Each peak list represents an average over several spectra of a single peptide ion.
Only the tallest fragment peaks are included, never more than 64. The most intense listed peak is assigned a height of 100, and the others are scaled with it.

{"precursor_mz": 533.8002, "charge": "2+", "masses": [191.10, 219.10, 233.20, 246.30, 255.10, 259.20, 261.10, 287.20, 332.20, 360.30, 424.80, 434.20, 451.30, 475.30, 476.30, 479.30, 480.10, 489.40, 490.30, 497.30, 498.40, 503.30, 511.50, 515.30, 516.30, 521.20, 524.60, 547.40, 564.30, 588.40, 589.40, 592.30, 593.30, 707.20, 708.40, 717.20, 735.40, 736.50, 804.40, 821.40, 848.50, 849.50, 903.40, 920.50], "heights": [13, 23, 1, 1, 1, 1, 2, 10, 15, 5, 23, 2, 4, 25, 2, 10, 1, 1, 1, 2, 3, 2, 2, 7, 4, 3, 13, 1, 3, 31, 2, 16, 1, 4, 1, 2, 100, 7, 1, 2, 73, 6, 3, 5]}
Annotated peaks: 360.30 -> y3 +NVK, 475.30 -> y4 +D, 588.40 -> y5 +L, 735.40 -> y6 +F, 848.50 -> y7 +I, 424.80 -> y7²⁺, 498.40 -> y8²⁺ +F, 219.10 -> b2 +AF, 332.20 -> b3 +I, 479.30 -> b4 +F, 592.30 -> b5 +L, 821.40 -> b7 +DN, 920.50 -> b8 +V, 903.40 -> b8-NH3, 191.10 -> a2, 451.30 -> a4, 564.30 -> a5, 524.60 -> prec-H2O²⁺, 476.30 -> y4 13C, 480.10 -> b4 13C, 589.40 -> y5 13C, 593.30 -> b5 13C, 736.50 -> y6 13C, 849.50 -> y7 13C
Best hit: AFIFLDNVK
Confidence: very strong
Mods: none
Elemental formula: C52H79N11O13
Calculated monoisotopic mass: 1065.5859 Da
Share of listed intensity explained: 89%
Bonds covered: 8 of 8

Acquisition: Sample species: Schizosaccharomyces pombe. Fragmentation by CID. Fragment masses are of low resolution, good to about 0.5 m/z.